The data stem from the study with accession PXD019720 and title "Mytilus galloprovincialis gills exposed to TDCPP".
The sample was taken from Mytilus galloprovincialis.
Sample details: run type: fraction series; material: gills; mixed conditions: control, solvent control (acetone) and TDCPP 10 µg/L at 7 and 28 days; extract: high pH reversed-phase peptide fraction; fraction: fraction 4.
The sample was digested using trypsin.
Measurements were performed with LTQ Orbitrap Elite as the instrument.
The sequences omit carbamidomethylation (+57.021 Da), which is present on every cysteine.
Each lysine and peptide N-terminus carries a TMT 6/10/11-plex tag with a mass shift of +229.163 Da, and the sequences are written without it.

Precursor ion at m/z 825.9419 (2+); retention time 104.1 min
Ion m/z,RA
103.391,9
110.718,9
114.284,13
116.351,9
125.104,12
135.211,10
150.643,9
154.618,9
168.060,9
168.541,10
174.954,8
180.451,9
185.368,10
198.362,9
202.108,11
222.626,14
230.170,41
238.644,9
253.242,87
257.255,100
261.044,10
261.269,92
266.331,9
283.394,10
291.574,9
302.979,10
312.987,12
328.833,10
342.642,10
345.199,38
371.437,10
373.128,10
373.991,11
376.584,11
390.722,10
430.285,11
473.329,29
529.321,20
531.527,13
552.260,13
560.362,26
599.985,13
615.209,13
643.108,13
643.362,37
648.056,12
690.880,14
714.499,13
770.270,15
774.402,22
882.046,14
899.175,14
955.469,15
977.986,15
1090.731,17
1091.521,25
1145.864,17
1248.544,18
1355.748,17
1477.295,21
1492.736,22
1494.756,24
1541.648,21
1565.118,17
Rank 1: DLANMTTDSPK
Assignment confidence: confident
Mods: only the fixed ones | Chemical formula: C64[13C]8H121N15[15N]2O24S | Precursor mass error: -0.5 ppm | Backbone bonds with an ion: 6 of 10 | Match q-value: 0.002 | Source protein: Dynein heavy chain, axonemal (MGAL_10B018576, A0A8B6FGA8) | Protein positions: 2153-2163 | Protein's organism: Mytilus galloprovincialis | Observed mass: 1649.869 Da | Residues the ladder does not order: L2-A3, T6-D8, P10-K11
Matched peaks:
230.170 → tag ion
345.199 → b_1
430.285 → a_2
473.329 → y_2
529.321 → b_3
560.362 → y_3
643.362 → b_4
774.402 → b_5
1091.521 → b_8